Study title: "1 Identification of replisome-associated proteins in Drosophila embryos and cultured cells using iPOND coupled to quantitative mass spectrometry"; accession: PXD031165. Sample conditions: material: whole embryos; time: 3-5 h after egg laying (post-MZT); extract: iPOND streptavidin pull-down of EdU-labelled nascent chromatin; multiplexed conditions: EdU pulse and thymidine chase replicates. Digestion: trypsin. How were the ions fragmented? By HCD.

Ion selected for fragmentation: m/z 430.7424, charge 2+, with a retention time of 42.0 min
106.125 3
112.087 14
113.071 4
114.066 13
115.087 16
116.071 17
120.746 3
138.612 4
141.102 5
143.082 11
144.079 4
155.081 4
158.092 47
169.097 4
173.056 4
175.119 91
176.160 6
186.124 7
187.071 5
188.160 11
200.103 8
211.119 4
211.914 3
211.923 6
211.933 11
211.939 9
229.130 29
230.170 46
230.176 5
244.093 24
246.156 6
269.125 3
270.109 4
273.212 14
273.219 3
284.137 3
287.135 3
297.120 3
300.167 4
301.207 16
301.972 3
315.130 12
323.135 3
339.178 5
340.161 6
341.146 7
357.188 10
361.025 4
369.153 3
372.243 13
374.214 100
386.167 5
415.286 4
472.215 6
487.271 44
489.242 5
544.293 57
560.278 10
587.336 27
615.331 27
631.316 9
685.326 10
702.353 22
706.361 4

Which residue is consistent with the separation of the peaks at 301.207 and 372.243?
The spacing of 71.036 matches alanine (A), whose residue mass is 71.037.

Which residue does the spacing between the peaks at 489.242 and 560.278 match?
The residue mass of alanine (A) is 71.037, which matches the gap of 71.036.

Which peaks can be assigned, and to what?
* 175.12 = y(1)+ +R
* 246.16 = y(2)+ +A
* 374.21 = y(4)+ +GA
* 489.24 = y(5)+ +D
* 560.28 = y(6)+ +A
* 301.21 = b(1)+ +(tmt)-A
* 372.24 = b(2)+ +A
* 487.27 = b(3)+ +D
* 544.29 = b(4)+ +G
* 615.33 = b(5)+ +A
* 158.09 = y(1)-NH3+
* 229.13 = y(2)-NH3+
* 300.17 = y(3)-NH3+
* 357.19 = y(4)-NH3+
* 472.22 = y(5)-NH3+
* 273.21 = a(1)+
* 587.34 = a(5)+
* 115.09 = internal AA-CO
* 143.08 = internal AA
* 173.06 = internal DG
* 187.07 = internal AD
* 200.10 = internal GAA
* 244.09 = internal ADG
* 315.13 = internal ADGA
* 112.09 = imm(R-NH3)
* 230.17 = cleaved tag

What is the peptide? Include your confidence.
- (tmt)-AADGAAR	very strong